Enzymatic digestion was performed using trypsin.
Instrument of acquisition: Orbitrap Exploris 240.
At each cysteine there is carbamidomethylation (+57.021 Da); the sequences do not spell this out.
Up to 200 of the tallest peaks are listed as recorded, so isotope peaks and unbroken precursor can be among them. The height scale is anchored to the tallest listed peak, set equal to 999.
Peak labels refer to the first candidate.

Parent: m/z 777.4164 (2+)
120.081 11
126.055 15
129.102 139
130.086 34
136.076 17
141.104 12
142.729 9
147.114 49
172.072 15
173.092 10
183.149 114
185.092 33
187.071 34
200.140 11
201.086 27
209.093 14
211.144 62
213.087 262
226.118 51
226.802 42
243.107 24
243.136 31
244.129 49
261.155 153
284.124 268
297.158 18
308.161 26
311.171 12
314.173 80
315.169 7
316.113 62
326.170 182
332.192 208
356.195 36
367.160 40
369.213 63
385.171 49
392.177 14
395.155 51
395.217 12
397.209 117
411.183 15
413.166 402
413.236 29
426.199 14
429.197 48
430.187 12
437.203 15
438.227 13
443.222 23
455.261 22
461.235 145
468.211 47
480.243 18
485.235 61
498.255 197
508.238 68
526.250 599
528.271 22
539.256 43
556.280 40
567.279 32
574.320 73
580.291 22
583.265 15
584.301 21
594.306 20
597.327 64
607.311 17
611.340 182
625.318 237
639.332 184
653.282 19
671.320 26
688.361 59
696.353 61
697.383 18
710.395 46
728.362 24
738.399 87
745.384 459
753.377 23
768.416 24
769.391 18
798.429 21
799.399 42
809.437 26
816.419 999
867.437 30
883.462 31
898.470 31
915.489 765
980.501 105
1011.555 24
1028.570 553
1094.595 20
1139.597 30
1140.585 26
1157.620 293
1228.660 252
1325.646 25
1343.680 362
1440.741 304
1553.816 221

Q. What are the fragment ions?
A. 147.114 y1 +K, 261.155 y2 +N, 332.192 y3 +A, 461.235 y4 +E, 574.320 y5 +L, 688.361 y6 +N, 745.384 y7 +G, 816.419 y8 +A, 915.489 y9 +V, 1028.570 y10 +L, 1157.620 y11 +E, 1228.660 y12 +A, 1343.680 y13 +D, 1440.741 y14 +P, 211.144 b2 +LP, 326.170 b3 +D, 397.209 b4 +A, 526.250 b5 +E, 639.332 b6 +L, 738.399 b7 +V, 809.437 b8 +A, 980.501 b10 +GN, 129.102 y1-H2O, 130.086 y1-NH3, 244.129 y2-NH3, 315.169 y3-NH3, 443.222 y4-H2O, 728.362 y7-NH3, 799.399 y8-NH3, 898.470 y9-NH3, 1011.555 y10-NH3, 1139.597 y11-H2O, 1140.585 y11-NH3, 308.161 b3-H2O, 508.238 b5-H2O, 183.149 a2, 369.213 a4, 498.255 a5, 611.340 a6, 768.416 parent-H2O(2+), 1553.816 parent, 172.072 int GN, 173.092 int AE-CO, 185.092 int PD-CO, 187.071 int DA, 201.086 int AE, 213.087 int PD, 243.107 int AGN, 284.124 int PDA, 314.173 int AEL, 316.113 int DAE, 356.195 int AGNL, 413.166 int PDAE, 413.236 int AELV, 429.197 int DAEL, 625.318 int PDAELV

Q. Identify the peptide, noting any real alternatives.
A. LPDAELVAGNLEANK
Conf.: 99%